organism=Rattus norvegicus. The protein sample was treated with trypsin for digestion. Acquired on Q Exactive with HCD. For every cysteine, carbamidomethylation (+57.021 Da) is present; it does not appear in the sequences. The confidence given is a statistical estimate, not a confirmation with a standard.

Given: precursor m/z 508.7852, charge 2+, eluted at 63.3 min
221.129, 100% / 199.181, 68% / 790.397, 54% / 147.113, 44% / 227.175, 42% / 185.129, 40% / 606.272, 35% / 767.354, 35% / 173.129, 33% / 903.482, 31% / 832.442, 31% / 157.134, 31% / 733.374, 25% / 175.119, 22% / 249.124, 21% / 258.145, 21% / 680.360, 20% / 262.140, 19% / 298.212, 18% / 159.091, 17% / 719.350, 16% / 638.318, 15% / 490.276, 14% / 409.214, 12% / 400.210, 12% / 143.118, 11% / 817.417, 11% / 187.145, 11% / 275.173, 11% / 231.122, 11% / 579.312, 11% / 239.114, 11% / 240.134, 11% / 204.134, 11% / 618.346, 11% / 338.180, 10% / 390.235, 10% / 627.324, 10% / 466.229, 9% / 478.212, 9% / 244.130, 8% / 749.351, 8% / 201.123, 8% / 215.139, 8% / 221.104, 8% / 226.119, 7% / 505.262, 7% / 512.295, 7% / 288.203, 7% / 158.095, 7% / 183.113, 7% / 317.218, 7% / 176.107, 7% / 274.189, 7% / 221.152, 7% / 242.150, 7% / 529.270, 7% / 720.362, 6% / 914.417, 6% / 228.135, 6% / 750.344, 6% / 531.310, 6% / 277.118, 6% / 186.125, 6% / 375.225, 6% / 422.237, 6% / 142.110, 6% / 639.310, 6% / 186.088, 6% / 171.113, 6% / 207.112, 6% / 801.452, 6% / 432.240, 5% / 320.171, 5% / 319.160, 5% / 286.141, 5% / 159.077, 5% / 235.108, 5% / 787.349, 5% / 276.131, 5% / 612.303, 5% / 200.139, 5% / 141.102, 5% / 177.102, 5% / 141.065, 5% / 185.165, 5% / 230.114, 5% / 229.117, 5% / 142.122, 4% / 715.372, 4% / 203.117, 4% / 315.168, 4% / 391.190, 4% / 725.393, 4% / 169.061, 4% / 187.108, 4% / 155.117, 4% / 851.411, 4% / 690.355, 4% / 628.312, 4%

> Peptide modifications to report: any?
None.

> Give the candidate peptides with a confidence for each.
LALGGLTEDK
Confidence in the match: 98%
Next best: none in contention

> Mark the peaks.
| m/z | ion |
|---|---|
| 147.113 | y1 |
| 157.134 | a2 |
| 185.129 | b2 |
| 244.130 | y2-H2O |
| 262.140 | y2 |
| 298.212 | b3 |
| 391.190 | y3 |
| 719.350 | y7 |
| 832.442 | y8 |
| 903.482 | y9 |
Probable second peptide in the scan: SIHTLFGDK [z=2] - b2 201.123, y3 319.160, b3 338.180, y4 466.229, y5 579.312, y6 680.360, y7 817.417